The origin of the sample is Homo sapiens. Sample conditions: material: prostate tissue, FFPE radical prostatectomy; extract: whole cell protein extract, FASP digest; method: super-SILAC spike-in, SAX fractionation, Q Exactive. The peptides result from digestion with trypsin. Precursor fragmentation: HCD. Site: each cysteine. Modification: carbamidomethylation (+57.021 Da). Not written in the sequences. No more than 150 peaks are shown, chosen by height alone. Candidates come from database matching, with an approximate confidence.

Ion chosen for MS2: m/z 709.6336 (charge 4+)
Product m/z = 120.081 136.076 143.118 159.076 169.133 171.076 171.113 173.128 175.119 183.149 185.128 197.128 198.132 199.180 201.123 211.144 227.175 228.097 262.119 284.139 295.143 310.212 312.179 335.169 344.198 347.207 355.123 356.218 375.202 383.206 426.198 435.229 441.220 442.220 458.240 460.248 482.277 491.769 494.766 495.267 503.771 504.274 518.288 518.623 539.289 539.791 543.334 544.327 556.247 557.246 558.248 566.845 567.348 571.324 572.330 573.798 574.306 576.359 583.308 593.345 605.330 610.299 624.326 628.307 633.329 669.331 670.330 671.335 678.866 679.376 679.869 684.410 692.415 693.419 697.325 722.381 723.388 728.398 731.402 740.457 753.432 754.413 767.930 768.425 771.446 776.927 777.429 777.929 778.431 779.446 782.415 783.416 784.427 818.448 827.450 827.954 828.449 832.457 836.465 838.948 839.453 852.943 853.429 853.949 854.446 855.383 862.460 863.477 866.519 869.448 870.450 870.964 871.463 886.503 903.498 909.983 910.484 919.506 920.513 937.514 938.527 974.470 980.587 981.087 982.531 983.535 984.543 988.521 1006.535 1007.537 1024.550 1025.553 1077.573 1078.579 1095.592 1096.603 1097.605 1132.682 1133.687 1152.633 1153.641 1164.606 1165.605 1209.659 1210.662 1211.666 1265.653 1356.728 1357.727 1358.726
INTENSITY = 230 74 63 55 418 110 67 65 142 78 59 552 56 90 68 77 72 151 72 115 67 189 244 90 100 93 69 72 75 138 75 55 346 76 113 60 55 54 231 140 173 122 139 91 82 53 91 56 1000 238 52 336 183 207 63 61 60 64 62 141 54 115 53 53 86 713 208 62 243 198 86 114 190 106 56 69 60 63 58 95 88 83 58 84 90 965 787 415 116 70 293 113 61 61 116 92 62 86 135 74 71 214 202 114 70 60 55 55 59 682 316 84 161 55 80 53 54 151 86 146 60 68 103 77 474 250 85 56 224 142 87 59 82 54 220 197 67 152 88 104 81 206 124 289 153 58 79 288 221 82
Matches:
  VPIPWVSGTSASTPVFGGILSLIN[Deamidated]EHR 85%
  PVIPWVSGTSASTPVFGGILSLIN[Deamidated]EHR 10%
Two adjacent residues could be the other way round.
Modified residues: deamidation on N24 | Calculated monoisotopic mass: 2834.4967 Da | Mass error: +3.0 ppm | From protein: Tripeptidyl-peptidase 1 (TPP1, O14773) | Precursor neutral mass: 2834.505 Da
Assigned peaks under the best match: 556.247 -> y4; 776.927 -> y14++; 777.429 -> y14++ isotope; 669.331 -> y5; 869.448 -> y7; 197.128 -> b2; 982.531 -> y8; 169.133 -> a2; 777.929 -> y14++ 2nd isotope; 441.220 -> y3; 870.450 -> y7 isotope; 782.415 -> y6; 1209.659 -> y11; 1356.728 -> y12; 983.535 -> y8 isotope; 312.179 -> y2; 678.866 -> y12++; 557.246 -> y4 isotope; 120.081 -> Imm-F; 1006.535 -> b10-H2O; 1357.727 -> y12 isotope; 1095.592 -> b11; 670.330 -> y5 isotope; 571.324 -> internal PVFGGI; 1164.606 -> b12-H2O; 1096.603 -> b11 isotope; 692.415 -> b6; 310.212 -> b3; 871.463 -> y16++ isotope; 1210.662 -> y11 isotope; 919.506 -> b9-H2O; 937.514 -> b9; 175.119 -> y1; 1007.537 -> b10-H2O isotope; 593.345 -> b5; 518.288 -> y14+++; 383.206 -> internal PWV; 836.465 -> b8; 1165.605 -> b12-H2O isotope; 778.431 -> y14++ 3rd isotope; 827.450 -> y15++; 284.139 -> internal PW; 458.240 -> internal PVFGG; 783.416 -> y6 isotope; 693.419 -> b6 isotope; 1152.633 -> y10; 344.198 -> internal PVF; 827.954 -> y15++ isotope; 518.623 -> y14+++ isotope; 199.180 -> internal IL-CO; 335.169 -> y5++; 1024.550 -> b10; 920.513 -> b9-H2O isotope; 984.543 -> y8 2nd isotope; 768.425 -> y14-H2O++ isotope; 870.964 -> y16++; 1358.726 -> y12 2nd isotope; 1077.573 -> b11-H2O; 1153.641 -> y10 isotope; 1265.653 -> b13-H2O; 183.149 -> internal PI-CO; 211.144 -> internal PI; 442.220 -> y3 isotope; 375.202 -> internal FGGI; 227.175 -> internal IL; 262.119 -> internal FGG; 779.446 -> b7; 201.123 -> internal LS; 171.113 -> internal GI; 1097.605 -> b11 2nd isotope; 173.128 -> internal LS-CO; 728.398 -> y13++; 143.118 -> internal GI-CO; 572.330 -> internal PVFGGI isotope; 828.449 -> y15++ 2nd isotope; 671.335 -> y5 2nd isotope; 818.448 -> b8-H2O; 784.427 -> y6 2nd isotope; 1025.553 -> b10 isotope; 1211.666 -> y11 2nd isotope; 767.930 -> y14-H2O++; 198.132 -> b2 isotope; 862.460 -> y16-NH3++; 435.229 -> y7++; 159.076 -> internal GT; 1078.579 -> b11-H2O isotope; 605.330 -> y11++; 491.769 -> y8++; 628.307 -> internal PWVSGT; 558.248 -> y4 2nd isotope